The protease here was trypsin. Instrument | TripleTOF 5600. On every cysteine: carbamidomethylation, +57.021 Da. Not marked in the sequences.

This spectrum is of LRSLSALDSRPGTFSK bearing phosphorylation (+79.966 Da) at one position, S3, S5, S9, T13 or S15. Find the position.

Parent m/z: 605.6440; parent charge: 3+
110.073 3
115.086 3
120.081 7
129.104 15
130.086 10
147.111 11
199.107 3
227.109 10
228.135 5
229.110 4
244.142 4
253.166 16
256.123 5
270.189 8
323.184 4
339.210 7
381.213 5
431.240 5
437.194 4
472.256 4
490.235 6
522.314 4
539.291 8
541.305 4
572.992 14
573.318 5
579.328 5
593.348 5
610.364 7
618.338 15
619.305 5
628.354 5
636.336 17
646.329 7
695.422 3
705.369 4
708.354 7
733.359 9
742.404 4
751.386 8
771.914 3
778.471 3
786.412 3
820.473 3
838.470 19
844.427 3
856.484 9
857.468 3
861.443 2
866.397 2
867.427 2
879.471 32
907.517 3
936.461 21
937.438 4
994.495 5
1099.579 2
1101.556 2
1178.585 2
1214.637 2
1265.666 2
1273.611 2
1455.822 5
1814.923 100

Compatible with b3 at 437.194 and y12 at 1265.666: S3. Not compatible: S5. The ion evidence from b6 at 708.354, y8 at 879.471 and b8 at 936.461 matches a modified S3 and not a modification on S9. Placement on S3 fits y6 at 636.336, y8 at 879.471 and b8 at 936.461; placement on T13 does not. Modified at S3: LRS[Phospho]LSALDSRPGTFSK.

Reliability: 0.95
Marked peaks: immonium F = 120.081, y1-H2O = 129.104, y1-NH3 = 130.086, y1 = 147.111, internal SR = 244.142, b2-NH3 = 253.166, b2 = 270.189, b3-H3PO4 = 339.210, y3 = 381.213, y8-H2O++ = 431.240, b3 = 437.194, internal LDSR = 472.256, internal PGTFS = 490.235, y5 = 539.291, b10-H3PO4++ = 541.305, prec-H3PO4+++ = 572.992, b6-H3PO4 = 610.364, b12-H3PO4++ = 618.338, b5-H2O = 619.305, y6 = 636.336, b6 = 708.354, b14-H3PO4++ = 742.404, b8-H3PO4 = 838.470, y8-H2O = 861.443, y8 = 879.471, b8 = 936.461, y9 = 994.495, y12 = 1265.666, prec = 1814.923